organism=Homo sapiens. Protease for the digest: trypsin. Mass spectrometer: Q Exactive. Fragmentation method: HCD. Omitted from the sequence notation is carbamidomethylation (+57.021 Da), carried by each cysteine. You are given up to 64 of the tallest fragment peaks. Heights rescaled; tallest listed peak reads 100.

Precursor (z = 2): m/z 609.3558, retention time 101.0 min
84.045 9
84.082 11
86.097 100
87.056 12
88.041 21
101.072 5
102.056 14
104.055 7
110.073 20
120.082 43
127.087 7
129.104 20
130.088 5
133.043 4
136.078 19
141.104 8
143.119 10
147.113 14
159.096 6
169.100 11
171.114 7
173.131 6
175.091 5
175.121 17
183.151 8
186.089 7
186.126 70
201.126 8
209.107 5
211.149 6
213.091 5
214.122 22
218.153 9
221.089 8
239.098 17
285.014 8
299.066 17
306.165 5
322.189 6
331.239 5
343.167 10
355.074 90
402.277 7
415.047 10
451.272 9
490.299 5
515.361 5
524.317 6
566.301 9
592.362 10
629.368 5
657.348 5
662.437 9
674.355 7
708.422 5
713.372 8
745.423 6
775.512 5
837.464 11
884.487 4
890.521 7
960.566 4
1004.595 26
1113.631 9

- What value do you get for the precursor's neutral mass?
  Applying (m/z − 1.00728) × 2 yields 1216.697 Da.

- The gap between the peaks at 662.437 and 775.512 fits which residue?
  Peak-to-peak difference 113.075; matches leucine or isoleucine (L/I), residue mass 113.084.

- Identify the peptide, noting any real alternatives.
  NVNDLFLAIAK, probability 99%

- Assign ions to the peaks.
  immonium K-NH3 at 84.082, immonium L/I at 86.097, a_1 at 87.056, immonium D at 88.041, immonium F at 120.082, y_1-H2O at 129.104, y_1-NH3 at 130.088, y_1 at 147.113, a_2 at 186.126, y_2-NH3 at 201.126, b_2 at 214.122, y_2 at 218.153, y_3 at 331.239, NDL internal at 343.167, y_4 at 402.277, y_5 at 515.361, y_6 at 662.437, y_7 at 775.512, y_9 at 1004.595

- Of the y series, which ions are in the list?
  y1, y2, y3, y4, y5, y6, y7 and y9.